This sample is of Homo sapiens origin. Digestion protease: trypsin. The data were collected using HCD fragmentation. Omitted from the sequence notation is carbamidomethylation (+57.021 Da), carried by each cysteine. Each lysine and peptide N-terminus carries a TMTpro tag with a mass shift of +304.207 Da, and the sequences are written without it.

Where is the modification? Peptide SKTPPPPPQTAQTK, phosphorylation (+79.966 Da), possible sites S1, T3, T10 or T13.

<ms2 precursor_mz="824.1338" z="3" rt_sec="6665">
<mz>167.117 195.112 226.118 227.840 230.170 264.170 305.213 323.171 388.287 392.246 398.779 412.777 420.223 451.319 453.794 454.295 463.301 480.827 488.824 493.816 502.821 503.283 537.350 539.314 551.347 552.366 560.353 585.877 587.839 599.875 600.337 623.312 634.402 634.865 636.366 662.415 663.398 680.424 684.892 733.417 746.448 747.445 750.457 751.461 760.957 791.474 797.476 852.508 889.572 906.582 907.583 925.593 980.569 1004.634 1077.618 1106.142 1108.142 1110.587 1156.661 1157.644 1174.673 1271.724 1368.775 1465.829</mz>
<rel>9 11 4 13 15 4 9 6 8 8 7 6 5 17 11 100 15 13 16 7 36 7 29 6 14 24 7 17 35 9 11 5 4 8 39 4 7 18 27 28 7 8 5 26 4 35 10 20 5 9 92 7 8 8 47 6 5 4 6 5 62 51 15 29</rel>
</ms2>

ion(s): b1 at 392.246 and b2++ at 412.777 | fits: T3 | does not fit: S1. T3, not T10, is consistent with y7 at 1077.618, y8 at 1174.673 and y9 at 1271.724. Putting the modification on T3 matches y7 at 1077.618, y8 at 1174.673 and y9 at 1271.724; putting it on T13 does not. T3 is the site: SKT(ph)PPPPPQTAQTK.

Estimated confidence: 98%
Annotation: 451.32 (y1), 552.37 (y2), 680.42 (y3), 751.46 (y4), 852.51 (y5), 980.57 (y6), 1077.62 (y7), 539.31 (y7++), 1174.67 (y8), 587.84 (y8++), 1271.72 (y9), 636.37 (y9++), 1368.78 (y10), 684.89 (y10++), 1465.83 (y11), 733.42 (y11++), 392.25 (b1), 412.78 (b2++), 503.28 (b3++), 600.34 (b5++), 662.42 (y3-H2O), 663.40 (y3-NH3), 1156.66 (y8-H2O), 1157.64 (y8-NH3), 907.58 (b3-H3PO4), 454.30 (b3-H3PO4++), 1004.63 (b4-H3PO4), 502.82 (b4-H3PO4++), 551.35 (b5-H3PO4++), 599.88 (b6-H3PO4++), 760.96 (b9-H3PO4++), 791.47 (p-H3PO4+++), 167.12 (int(PP-CO)), 195.11 (int(PP)), 226.12 (int(PQ)), 323.17 (int(PPQ)), 420.22 (int(PPPQ)), 623.31 (int(PPQTAQ)), 305.21 (tag ion)